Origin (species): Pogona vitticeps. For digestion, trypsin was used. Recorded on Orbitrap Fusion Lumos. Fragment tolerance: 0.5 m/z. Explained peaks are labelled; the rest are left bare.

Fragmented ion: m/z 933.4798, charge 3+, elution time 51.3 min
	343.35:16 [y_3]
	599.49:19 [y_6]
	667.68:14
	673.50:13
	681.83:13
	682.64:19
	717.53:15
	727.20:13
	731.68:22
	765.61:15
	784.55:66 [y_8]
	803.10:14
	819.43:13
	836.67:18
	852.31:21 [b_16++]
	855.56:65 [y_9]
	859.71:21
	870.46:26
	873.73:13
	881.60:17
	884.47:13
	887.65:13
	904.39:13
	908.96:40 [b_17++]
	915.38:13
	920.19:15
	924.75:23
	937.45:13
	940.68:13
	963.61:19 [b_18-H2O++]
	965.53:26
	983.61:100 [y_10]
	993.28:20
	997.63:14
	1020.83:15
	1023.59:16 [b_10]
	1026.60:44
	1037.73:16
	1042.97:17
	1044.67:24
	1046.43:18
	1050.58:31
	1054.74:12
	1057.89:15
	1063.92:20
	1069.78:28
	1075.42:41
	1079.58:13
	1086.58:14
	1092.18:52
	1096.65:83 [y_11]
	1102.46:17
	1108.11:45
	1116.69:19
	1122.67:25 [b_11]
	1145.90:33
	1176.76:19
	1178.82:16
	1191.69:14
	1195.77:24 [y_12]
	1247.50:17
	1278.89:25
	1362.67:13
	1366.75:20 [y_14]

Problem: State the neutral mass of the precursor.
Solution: 2797.418 Da, found by subtracting 1.00728 from the m/z and multiplying the difference by 3.

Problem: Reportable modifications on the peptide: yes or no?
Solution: Yes. Mods: oxidation on M13.

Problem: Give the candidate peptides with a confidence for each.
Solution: AGIPAQEVKEVYM[Oxidation]GNVIQAGQGQAPAR, probability 0.99

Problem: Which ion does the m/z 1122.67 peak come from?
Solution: mz=1122.67; ion=b_11; description=the first 11 residues (AGIPAQEVKEV), charge 1+